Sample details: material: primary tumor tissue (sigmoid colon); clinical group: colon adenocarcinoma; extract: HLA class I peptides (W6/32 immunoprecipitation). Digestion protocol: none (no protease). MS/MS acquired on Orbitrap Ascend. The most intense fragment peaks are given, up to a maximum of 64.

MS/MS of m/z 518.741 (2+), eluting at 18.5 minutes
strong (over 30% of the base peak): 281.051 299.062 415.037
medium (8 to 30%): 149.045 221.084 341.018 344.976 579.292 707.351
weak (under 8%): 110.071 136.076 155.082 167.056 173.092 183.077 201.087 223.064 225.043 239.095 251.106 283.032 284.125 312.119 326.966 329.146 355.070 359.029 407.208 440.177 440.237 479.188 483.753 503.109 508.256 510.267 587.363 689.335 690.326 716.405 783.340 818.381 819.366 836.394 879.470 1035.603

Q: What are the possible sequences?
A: EAEQATRTM
P(correct): 0.99
Runners-up: n/a

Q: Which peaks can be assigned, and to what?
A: 173.092 = a2, 183.077 = b2-H2O, 201.087 = b2, 251.106 = y2, 312.119 = b3-H2O, 407.208 = y3, 440.177 = b4-H2O, 508.256 = y4, 579.292 = y5, 689.335 = y6-H2O, 690.326 = y6-NH3, 707.351 = y6, 818.381 = y7-H2O, 819.366 = y7-NH3, 836.394 = y7

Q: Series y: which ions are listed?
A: y2, y3, y4, y5, y6 and y7.